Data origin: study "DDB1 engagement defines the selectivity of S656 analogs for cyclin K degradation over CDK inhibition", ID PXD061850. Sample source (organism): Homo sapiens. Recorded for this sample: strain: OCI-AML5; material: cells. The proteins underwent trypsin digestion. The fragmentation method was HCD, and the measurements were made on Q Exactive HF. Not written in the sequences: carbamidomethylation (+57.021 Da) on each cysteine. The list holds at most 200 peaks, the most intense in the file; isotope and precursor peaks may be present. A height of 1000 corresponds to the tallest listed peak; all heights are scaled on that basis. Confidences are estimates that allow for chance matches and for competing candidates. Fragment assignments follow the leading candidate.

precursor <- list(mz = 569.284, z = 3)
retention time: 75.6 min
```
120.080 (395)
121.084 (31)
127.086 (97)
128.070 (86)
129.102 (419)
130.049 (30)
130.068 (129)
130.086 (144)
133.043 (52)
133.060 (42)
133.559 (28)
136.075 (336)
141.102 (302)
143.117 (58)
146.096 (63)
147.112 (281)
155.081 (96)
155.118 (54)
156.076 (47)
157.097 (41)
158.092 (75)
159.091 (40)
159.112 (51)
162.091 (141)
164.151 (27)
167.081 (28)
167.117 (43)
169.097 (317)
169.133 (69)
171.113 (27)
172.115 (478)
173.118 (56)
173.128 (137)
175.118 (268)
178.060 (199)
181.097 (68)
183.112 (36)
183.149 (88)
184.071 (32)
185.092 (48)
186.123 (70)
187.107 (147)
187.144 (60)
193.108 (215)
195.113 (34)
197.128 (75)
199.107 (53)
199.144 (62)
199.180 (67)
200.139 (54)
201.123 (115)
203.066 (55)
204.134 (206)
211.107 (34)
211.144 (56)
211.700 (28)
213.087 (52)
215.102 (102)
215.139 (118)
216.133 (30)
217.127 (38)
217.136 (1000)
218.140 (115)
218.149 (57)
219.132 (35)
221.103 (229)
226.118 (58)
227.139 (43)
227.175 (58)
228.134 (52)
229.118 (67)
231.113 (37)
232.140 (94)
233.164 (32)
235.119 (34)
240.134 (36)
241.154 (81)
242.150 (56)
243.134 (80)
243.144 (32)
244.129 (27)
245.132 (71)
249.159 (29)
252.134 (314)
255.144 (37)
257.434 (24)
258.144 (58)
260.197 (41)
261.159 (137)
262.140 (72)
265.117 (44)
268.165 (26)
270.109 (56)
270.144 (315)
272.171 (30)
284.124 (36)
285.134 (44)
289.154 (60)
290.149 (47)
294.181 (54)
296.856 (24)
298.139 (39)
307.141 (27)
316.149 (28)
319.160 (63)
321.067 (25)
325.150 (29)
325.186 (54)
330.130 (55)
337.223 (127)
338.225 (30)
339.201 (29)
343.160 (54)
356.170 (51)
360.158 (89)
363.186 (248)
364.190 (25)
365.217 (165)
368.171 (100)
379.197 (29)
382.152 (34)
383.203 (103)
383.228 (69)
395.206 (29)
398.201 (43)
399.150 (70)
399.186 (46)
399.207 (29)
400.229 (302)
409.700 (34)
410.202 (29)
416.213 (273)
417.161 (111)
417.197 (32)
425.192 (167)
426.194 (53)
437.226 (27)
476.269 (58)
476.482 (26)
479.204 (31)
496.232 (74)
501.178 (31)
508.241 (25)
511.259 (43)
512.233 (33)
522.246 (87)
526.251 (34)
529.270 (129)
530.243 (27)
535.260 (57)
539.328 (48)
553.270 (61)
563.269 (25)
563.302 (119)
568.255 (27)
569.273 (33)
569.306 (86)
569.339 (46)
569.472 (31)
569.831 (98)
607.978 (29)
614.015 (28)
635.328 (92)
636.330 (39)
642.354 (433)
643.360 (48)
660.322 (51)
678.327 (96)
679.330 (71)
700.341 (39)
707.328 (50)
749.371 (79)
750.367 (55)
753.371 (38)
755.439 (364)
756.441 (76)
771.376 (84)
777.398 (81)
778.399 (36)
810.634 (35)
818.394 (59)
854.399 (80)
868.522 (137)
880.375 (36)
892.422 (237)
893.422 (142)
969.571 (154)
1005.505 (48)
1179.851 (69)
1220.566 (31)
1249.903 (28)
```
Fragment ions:
immonium F: 120.080
immonium F 13C: 121.084
y1-H2O: 129.102
y1-NH3: 130.086
y1: 147.112
y2-H2O: 186.123
y2-NH3: 187.107
a2: 193.108
y2: 204.134
b2: 221.103
internal SVA-H2O: 240.134
internal SVA: 258.144
internal GPI: 268.165
internal PDG: 270.109
y3: 319.160
internal PIN: 325.186
internal AFH: 356.170
b3: 368.171
y4-H2O: 398.201
y4-NH3: 399.186
b8-H2O²⁺: 409.700
b8-H2O²⁺ 13C: 410.202
y4: 416.213
b4: 425.192
b4 13C: 426.194
b5: 522.246
y5-H2O: 535.260
y5: 553.270
b6: 635.328
b6 13C: 636.330
y6: 700.341
b7: 749.371
y7-H2O: 753.371
y7: 771.376
b8-H2O: 818.394
Match: [+26.0157]-GHFGPINSVAFHPDGK
Est. probability: 85%
Close rivals: -
Monoisotopic mass: 1704.8372 Da | Matched intensity: 23% | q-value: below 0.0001 | From protein: Eukaryotic translation initiation factor 3 subunit I (EIF3I, Q13347) | Organism: Homo sapiens | Neutral mass: 1704.830 Da